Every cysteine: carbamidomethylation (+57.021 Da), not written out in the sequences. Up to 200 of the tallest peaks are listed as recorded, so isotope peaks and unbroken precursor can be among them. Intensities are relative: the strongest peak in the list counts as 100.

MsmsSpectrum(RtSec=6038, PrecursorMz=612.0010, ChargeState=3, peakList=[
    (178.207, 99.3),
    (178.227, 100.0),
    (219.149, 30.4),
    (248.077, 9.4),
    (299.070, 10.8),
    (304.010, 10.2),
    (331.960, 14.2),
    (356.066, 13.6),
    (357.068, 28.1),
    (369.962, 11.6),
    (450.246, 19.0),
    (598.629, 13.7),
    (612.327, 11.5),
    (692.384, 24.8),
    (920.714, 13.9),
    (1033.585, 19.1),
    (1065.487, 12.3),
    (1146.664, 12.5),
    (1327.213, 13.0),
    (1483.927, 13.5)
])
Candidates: {"FVDPSAALDLLK(+114.04)GAFR": "90%"}
Formula: C84H132N22O24
Precursor error: +1.5 ppm
Matched intensity: 22%
From protein: Ubiquitin carboxyl-terminal hydrolase 28 (USP28, Q96RU2)
Protein positions: 232-247
Measured neutral mass: 1832.981 Da
Residues whose order the peaks leave open: F1-A7, D9-L11, G13-R16
Fragment ions: a2 219.149 | y4 450.246 | y5 692.384 | y8 1033.585 | y9 1146.664

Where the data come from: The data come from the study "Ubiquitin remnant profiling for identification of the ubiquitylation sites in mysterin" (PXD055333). The sample was sourced from Homo sapiens. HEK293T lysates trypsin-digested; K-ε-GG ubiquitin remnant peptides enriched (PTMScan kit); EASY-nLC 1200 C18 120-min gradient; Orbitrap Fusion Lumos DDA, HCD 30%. Recorded for this sample: strain: HEK293T; material: cells; genotype: mysterin RING finger and RZ finger mutant (H4014N/H4509A) overexpression; extract: K-ε-GG ubiquitin remnant peptide enrichment. Digestion: trypsin. Mass spectrometer Orbitrap Fusion Lumos, fragmentation HCD.